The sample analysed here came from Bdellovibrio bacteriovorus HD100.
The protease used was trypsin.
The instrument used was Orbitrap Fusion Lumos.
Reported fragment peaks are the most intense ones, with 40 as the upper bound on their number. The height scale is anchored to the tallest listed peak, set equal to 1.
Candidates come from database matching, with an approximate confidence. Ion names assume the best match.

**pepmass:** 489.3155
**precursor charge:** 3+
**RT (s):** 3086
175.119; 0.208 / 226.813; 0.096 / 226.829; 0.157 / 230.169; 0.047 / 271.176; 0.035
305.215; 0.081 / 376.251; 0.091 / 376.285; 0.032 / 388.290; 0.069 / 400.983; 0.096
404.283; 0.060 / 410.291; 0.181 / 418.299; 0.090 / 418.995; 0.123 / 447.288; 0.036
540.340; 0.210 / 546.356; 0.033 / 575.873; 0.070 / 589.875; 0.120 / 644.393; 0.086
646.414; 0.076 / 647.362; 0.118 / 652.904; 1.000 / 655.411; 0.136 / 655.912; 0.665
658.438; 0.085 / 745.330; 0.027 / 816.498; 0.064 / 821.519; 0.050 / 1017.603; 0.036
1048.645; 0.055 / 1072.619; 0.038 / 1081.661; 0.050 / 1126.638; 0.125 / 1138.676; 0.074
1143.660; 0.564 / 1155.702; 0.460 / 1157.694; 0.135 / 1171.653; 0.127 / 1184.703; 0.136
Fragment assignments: 175.119 (y1), 271.176 (y2-NH3), 305.215 (whole tag), 410.291 (y4²⁺), 418.299 (b1), 540.340 (b4²⁺), 589.875 (b5²⁺), 646.414 (b6²⁺), 1048.645 (y6)
ID: (tmtpro)-INDK(tmtpro)VLR
ID confidence: very high, 99%
Modifications: a TMTpro tag on the N-terminus and a TMTpro tag on K4; Mass error: -1.8 ppm; Share of listed intensity explained: 18%; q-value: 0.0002; Protein: Small ribosomal subunit protein bS6 (rpsF, Q6MRP3); Protein's organism: Bdellovibrio bacteriovorus; Measured neutral mass: 1464.925 Da